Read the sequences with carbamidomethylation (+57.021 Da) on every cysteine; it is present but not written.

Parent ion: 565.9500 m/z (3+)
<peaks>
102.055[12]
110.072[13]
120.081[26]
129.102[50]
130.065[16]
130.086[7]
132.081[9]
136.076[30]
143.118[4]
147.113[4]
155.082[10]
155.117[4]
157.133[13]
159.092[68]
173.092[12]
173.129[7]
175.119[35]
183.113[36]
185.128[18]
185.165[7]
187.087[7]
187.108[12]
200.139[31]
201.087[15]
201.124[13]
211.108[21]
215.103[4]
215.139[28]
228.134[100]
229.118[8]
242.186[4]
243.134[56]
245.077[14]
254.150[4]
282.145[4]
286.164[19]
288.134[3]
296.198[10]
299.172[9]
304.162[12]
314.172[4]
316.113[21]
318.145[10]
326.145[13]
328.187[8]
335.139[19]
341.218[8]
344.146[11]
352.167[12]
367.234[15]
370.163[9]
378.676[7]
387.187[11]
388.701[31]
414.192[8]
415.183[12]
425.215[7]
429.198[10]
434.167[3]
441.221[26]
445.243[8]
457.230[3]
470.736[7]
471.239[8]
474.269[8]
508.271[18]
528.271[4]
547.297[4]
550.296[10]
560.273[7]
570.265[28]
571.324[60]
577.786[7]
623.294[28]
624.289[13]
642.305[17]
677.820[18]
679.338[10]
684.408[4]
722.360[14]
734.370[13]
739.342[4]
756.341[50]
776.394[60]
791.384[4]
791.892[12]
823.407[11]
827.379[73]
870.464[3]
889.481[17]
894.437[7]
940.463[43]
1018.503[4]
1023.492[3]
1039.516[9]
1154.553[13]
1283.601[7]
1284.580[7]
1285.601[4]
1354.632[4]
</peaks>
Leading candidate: INLAEDVLAWEHER picked at isotope +1
Match confidence: very likely, 90%
Molecular formula: C75H115N21O24
Intensity explained: 46%
Source protein: BOS complex subunit NCLN (NCLN, Q969V3)
Residues: 361-374
Taxon: Homo sapiens
Peak assignments: imm. E = 102.055, imm. H = 110.072, imm. W = 159.092, y1 = 175.119, a2 = 200.139, b2-NH3 = 211.108, b2 = 228.134, int. NLA = 299.172, y2 = 304.162, int. LAE = 314.172, int. AED = 316.113, int. DVL = 328.187, b3 = 341.218, int. EDV = 344.146, y5-NH3++ = 370.163, y5++ = 378.676, y6++ = 414.192, int. AEDV = 415.183, int. LAED = 429.198, y3 = 441.221, int. EDVL = 457.230, y7++ = 470.736, y7++ isotope = 471.239, y4 = 570.265, y9++ = 577.786, y10++ = 642.305, y11++ = 677.820, y12++ = 734.370, y5 = 756.341, y13++ = 791.384, y13++ isotope = 791.892, y6 = 827.379, y7 = 940.463, y8 = 1039.516, y9 = 1154.553, y10 = 1283.601, y11 = 1354.632

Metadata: This one is from Homo sapiens. Experimental condition: material: prostate tissue, FFPE radical prostatectomy; method: Super-SILAC spike-in standard, Q Exactive; extract: whole cell protein extract, FASP digest, SAX fractionation. Proteolysis was carried out with trypsin. Fragmentation method: HCD.